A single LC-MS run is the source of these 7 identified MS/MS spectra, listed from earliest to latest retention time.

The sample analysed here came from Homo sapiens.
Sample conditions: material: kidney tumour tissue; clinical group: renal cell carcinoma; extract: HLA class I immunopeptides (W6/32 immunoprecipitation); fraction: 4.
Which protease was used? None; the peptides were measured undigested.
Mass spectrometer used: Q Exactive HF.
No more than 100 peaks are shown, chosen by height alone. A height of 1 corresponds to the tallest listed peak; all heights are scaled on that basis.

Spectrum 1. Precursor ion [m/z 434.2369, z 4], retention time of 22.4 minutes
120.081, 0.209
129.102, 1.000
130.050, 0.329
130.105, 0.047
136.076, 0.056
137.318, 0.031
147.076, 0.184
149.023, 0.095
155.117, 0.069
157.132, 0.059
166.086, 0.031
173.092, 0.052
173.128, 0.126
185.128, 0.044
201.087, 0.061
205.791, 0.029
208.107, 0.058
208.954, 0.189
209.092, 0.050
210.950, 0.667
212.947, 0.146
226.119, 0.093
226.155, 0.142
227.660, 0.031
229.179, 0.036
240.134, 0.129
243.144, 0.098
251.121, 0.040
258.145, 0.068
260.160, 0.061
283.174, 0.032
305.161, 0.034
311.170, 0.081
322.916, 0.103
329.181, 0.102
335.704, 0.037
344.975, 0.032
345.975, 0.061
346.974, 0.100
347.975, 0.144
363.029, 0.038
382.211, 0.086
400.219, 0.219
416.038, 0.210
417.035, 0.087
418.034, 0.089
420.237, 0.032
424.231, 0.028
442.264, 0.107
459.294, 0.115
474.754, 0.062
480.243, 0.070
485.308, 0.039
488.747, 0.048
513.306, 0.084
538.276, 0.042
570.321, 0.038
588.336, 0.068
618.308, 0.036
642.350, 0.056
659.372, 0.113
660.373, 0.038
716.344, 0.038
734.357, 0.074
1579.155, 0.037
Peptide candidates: {"KNPKFMETVAEKALQ": "secure, 99%"}
Ions assigned: Imm-F 120.081, y1-NH3 130.050, y1 147.076, b5³⁺ 205.791, b2-NH3 226.119, b2 243.144, y2 260.160, int AEK-H2O 311.170, int AEK 329.181, int AEKA 400.219, y4-NH3 442.264, y4 459.294, b8-NH3²⁺ 480.243, b8²⁺ 488.747, b9²⁺ 538.276, y5-H2O 570.321, y5 588.336, y6-NH3 642.350, y6 659.372, y6 13C 660.373, int PKFMET 734.357

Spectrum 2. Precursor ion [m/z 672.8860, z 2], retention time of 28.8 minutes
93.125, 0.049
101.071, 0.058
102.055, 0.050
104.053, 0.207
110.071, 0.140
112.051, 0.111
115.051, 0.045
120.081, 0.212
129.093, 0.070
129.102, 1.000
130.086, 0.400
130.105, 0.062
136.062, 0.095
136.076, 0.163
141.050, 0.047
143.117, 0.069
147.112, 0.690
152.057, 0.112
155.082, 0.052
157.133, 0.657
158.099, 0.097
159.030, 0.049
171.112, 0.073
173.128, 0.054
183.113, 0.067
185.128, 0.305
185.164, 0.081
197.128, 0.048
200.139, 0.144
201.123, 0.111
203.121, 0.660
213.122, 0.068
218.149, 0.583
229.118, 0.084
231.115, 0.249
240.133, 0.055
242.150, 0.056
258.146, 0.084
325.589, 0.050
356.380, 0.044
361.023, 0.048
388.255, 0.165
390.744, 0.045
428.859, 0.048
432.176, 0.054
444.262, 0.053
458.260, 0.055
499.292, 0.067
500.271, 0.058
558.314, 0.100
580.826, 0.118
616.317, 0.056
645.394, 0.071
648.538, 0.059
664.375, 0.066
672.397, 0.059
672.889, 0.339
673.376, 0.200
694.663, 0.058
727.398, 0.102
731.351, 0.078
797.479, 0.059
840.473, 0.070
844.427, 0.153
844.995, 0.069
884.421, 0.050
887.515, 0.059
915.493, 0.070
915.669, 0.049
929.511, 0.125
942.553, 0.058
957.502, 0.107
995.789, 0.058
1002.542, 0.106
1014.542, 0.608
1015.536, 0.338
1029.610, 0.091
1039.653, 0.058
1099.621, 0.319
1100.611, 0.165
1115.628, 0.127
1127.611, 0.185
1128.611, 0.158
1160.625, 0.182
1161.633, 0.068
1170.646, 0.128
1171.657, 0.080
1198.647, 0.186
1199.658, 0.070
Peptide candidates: {"AIMSGRDLIGIAK": "secure, 99%"}
Ions assigned: Imm-M 104.053, y1-H2O 129.102, y1-NH3 130.086, y1-H2O 13C 130.105, int IG-CO 143.117, y1 147.112, a2 157.133, int IG 171.112, b2 185.128, y2-H2O 200.139, y2-NH3 201.123, y2 218.149, int DL 229.118, int GIA 242.150, y4 388.255, y11²⁺ 580.826, b6 616.317, prec-NH3²⁺ 664.375, prec²⁺ 672.889, b7 731.351, b8 844.427, y9 942.553, b9 957.502, b10 1014.542, y10 1029.610, a11 1099.621, b11 1127.611, b11 13C 1128.611, y11 1160.625, y11 13C 1161.633, b12 1198.647, b12 13C 1199.658

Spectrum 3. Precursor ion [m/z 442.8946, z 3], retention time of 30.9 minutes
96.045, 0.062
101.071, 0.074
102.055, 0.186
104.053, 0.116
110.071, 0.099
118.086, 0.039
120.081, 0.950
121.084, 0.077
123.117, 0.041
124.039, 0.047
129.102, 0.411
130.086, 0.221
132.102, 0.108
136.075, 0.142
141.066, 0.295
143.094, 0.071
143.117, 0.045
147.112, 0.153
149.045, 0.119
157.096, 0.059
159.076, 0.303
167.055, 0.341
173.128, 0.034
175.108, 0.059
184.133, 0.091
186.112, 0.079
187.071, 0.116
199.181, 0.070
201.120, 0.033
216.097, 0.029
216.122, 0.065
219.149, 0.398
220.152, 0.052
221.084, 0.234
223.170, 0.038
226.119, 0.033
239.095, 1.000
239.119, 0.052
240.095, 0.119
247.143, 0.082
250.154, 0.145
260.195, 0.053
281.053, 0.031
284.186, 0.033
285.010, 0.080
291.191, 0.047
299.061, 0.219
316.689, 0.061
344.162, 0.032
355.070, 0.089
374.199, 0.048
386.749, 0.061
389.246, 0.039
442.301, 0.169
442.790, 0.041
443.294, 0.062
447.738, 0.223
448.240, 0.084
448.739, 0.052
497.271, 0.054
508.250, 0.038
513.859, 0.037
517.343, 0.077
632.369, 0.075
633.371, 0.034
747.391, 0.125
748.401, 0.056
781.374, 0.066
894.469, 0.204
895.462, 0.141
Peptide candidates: {"GEFVFDDKTRL": "secure, 99%"}
Ions assigned: Imm-E 102.055, Imm-F 120.081, Imm-F 13C 121.084, y1 132.102, a2 159.076, b2 187.071, y5²⁺ 316.689, y6²⁺ 374.199, y3 389.246, y7²⁺ 447.738, y7²⁺ 13C 448.240, y7²⁺ 13C2 448.739, y8²⁺ 497.271, y4 517.343, y5 632.369, y5 13C 633.371, y6 747.391, y6 13C 748.401, y7 894.469

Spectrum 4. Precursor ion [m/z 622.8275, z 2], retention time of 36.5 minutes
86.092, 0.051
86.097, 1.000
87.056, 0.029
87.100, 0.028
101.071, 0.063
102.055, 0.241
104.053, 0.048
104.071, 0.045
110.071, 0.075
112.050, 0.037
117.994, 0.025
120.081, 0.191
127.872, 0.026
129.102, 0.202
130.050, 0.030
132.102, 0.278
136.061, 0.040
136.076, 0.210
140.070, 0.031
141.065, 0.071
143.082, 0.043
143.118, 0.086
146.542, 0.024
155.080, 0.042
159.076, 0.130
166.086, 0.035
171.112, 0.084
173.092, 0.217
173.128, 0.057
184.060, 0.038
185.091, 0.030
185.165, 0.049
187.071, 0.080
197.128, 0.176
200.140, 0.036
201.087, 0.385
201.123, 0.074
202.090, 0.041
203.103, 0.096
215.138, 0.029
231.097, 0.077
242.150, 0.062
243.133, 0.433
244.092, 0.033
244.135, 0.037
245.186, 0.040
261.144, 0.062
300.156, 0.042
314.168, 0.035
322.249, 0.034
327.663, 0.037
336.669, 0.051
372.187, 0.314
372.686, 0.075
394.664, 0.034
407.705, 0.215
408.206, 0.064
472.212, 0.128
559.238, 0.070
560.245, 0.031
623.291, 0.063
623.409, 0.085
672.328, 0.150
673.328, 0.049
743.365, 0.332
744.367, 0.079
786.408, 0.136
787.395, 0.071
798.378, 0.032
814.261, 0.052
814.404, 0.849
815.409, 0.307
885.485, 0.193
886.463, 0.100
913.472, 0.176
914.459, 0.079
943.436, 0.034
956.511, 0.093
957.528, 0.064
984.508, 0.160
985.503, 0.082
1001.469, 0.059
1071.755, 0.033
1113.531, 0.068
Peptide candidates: {"READSIAAVAEL": "secure, 99%"}
Ions assigned: Imm-L/I 86.097, Imm-L/I 13C 87.100, Imm-E 102.055, y1 132.102, int AA 143.082, int AV-CO 143.118, int AD-CO 159.076, int AV 171.112, int EA-CO 173.092, int SI-CO 173.128, int AD 187.071, int EA 201.087, int SI 201.123, int EA 13C 202.090, int AAV 242.150, y2-H2O 243.133, y2-H2O 13C 244.135, y2 261.144, int VAE 300.156, y3-H2O 314.168, b6-H2O²⁺ 327.663, b6²⁺ 336.669, b7²⁺ 372.187, b7²⁺ 13C 372.686, b8²⁺ 407.705, b8²⁺ 13C 408.206, b4 472.212, b6 672.328, b6 13C 673.328, b7 743.365, b7 13C 744.367, a8 786.408, b8 814.404, b8 13C 815.409, b9 913.472, a10 956.511, b10 984.508, b10 13C 985.503

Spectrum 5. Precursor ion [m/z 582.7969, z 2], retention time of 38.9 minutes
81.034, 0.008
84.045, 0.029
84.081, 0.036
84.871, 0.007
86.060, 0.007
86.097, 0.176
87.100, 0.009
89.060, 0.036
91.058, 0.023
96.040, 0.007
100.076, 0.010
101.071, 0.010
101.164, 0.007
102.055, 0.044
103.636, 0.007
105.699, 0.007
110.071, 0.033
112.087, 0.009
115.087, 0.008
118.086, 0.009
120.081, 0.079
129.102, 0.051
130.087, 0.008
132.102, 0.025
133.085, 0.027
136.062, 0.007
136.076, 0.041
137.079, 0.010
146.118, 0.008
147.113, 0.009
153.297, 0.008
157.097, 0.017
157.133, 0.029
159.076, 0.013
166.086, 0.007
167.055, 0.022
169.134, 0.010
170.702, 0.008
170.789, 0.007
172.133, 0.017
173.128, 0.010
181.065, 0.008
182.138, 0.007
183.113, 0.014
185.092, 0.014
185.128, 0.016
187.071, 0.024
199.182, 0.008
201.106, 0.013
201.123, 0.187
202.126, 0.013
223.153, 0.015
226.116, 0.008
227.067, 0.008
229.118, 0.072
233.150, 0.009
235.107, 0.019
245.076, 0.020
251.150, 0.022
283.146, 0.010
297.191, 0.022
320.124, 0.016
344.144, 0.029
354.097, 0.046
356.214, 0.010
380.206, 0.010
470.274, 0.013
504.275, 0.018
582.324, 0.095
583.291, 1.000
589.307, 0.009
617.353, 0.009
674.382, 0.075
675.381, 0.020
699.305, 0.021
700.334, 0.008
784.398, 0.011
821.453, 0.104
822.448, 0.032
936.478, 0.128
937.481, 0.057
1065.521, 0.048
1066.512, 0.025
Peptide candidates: {"VEDFGLRDTL": "secure, 99%"}
Ions assigned: Imm-E-H2O 84.045, Imm-L/I 86.097, Imm-L/I 13C 87.100, Imm-E 102.055, Imm-R-NH3 112.087, Imm-F 120.081, y1 132.102, a2 201.123, a2 13C 202.126, int ED-H2O 227.067, b2 229.118, y2 233.150, int ED 245.076, int DFG 320.124, b3 344.144, y4 504.275, y6 674.382, y6 13C 675.381, y7 821.453, y8 936.478, y8 13C 937.481, y9 1065.521

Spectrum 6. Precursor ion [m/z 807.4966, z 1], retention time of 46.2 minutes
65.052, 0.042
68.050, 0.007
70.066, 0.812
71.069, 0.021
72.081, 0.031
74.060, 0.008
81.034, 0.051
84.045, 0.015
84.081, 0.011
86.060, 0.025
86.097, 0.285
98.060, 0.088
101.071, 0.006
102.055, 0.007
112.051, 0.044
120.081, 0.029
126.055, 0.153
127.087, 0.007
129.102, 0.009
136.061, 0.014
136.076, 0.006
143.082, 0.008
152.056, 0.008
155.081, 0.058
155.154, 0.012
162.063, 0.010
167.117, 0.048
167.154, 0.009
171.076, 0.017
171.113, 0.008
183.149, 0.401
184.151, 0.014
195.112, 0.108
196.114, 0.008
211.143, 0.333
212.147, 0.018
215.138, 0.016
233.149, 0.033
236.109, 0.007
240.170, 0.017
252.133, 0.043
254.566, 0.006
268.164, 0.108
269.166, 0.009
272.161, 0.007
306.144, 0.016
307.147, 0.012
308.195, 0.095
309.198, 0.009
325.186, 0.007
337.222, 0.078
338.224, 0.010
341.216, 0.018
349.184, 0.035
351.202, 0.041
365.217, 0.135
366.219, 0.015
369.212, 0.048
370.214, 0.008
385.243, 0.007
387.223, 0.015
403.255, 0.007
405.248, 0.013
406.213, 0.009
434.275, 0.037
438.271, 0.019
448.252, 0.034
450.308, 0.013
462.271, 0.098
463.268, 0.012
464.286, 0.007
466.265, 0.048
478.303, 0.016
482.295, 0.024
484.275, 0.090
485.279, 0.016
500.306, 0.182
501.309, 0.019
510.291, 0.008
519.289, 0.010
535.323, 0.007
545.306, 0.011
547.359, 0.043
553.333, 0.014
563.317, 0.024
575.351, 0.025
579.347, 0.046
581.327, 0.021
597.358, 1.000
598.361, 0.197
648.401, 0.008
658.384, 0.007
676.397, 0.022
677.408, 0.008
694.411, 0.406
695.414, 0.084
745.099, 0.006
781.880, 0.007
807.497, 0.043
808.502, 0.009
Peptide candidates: {"LPPPGLTI": "probable, 85%", "LPPGLPLT": "outside chance, 10%"}
The evidence is split between these peptides.
Ions assigned under the best match: Imm-P 70.066, Imm-P 13C 71.069, Imm-T 74.060, Imm-L/I 86.097, int PG-CO 127.087, int PG 155.081, int PP-CO 167.117, int GL 171.113, a2 183.149, a2 13C 184.151, int PP 195.112, int PP 13C 196.114, b2 211.143, b2 13C 212.147, y2-H2O 215.138, y2 233.149, int PPG 252.133, int PGL 268.164, int PGL 13C 269.166, int GLT 272.161, b3 308.195, b3 13C 309.198, int PPPG 349.184, int PPGL 365.217, int PPGL 13C 366.219, int PGLT 369.212, int PGLT 13C 370.214, y4-H2O 385.243, y4 403.255, b4 405.248, a5 434.275, b5 462.271, int PPGLT 466.265, y5-H2O 482.295, y5 500.306, y5 13C 501.309, a6 547.359, int PPPGLT 563.317, b6 575.351, y6-H2O 579.347, y6 597.358, y6 13C 598.361, a7 648.401, b7-H2O 658.384, b7 676.397, y7 694.411, y7 13C 695.414, prec 807.497, prec 13C 808.502

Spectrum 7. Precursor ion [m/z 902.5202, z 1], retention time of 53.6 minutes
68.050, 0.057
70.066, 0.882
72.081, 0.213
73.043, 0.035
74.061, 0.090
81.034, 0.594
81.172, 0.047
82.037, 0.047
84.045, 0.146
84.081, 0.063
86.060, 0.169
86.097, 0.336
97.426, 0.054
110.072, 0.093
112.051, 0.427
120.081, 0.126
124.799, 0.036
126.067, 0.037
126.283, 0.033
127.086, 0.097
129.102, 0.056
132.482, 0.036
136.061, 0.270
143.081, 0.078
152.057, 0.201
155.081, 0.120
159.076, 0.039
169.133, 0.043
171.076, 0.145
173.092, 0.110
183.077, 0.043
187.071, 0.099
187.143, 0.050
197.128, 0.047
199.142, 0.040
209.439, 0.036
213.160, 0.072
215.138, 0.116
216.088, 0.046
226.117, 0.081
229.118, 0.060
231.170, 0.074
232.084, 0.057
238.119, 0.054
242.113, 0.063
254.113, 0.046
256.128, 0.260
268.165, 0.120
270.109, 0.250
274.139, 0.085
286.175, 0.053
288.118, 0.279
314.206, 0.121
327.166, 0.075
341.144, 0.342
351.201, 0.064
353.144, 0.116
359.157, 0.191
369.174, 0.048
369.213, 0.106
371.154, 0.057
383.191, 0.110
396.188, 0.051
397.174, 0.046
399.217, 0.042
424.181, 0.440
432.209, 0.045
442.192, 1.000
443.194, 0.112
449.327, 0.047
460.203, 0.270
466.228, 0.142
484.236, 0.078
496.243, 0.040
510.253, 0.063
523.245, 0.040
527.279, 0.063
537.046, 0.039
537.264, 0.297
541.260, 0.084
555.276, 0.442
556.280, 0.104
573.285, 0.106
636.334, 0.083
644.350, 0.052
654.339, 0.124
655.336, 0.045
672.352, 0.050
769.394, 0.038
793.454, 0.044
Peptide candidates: {"DATATIVVI": "secure, 99%"}
Ions assigned: Imm-V 72.081, Imm-T 74.061, Imm-L/I 86.097, a2 159.076, b2 187.071, y2-H2O 213.160, y2 231.170, int TAT-H2O 256.128, int ATI-H2O 268.165, int TAT 274.139, int ATI 286.175, b3 288.118, int TIV 314.206, b4-H2O 341.144, b4 359.157, a5 432.209, b5-H2O 442.192, b5-H2O 13C 443.194, b5 460.203, b6-H2O 555.276, b6-H2O 13C 556.280, b6 573.285, b7-H2O 654.339, b7-H2O 13C 655.336, b7 672.352